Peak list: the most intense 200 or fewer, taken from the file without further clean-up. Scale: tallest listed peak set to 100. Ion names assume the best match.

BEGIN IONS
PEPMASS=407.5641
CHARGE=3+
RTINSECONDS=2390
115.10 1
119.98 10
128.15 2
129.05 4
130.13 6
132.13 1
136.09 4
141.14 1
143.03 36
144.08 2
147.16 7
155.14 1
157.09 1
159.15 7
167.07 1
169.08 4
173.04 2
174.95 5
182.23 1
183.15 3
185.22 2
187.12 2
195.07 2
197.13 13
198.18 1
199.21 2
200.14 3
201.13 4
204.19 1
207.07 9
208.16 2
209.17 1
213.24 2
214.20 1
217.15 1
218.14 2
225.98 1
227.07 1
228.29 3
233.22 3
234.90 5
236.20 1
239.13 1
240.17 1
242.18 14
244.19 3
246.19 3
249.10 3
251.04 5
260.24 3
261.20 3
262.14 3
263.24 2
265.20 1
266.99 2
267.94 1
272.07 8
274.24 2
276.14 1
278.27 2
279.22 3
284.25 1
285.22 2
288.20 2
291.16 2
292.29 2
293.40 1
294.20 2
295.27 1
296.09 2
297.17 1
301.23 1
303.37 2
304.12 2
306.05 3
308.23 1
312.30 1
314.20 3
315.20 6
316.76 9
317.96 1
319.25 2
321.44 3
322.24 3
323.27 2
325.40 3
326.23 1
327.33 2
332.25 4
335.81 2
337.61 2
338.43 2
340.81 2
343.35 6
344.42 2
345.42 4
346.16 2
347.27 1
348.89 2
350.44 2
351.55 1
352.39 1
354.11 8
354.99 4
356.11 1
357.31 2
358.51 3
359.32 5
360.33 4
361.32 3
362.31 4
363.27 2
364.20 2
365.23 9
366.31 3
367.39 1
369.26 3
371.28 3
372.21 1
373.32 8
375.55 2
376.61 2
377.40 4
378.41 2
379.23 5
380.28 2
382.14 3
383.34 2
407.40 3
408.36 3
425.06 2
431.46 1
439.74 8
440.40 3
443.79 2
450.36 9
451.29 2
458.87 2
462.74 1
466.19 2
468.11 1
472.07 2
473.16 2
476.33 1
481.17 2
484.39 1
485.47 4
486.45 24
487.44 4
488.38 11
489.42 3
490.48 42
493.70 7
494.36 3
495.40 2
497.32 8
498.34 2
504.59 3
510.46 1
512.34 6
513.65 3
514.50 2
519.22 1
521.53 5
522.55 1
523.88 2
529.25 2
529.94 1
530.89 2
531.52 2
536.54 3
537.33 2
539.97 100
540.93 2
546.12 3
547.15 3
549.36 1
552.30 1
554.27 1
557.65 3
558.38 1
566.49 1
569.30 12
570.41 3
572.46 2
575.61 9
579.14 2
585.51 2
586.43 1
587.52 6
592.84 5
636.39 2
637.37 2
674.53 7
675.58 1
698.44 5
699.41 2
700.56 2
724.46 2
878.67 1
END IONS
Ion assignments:
147.16	y1+ +K
246.19	y2+ +V
488.38	y4+ +GK[+57.0215]
674.53	y5+ +W
439.74	y7++ +GF
490.48	y8++ +T
539.97	y9++ +V
575.61	y10++ +A
143.03	b2+ +AA
242.18	b3+ +V
119.98	imm. F
159.15	imm. W
489.42	y4+ M+1
675.58	y5+ M+1
Proposed sequence: AAVTGFWGK[+57.0215]VK
Confidence in the match: likely, 70%

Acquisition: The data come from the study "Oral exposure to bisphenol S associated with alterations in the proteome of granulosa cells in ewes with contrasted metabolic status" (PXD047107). Sampled organism(s): Ovis aries. Conditions of this sample: strain: Ile-de-France; material: granulosa cells from preovulatory follicles; fraction: gel band 3. The peptides come from proteins digested with trypsin. The instrument used was LTQ Orbitrap Velos. Expect fragment mass errors of up to 0.5 m/z.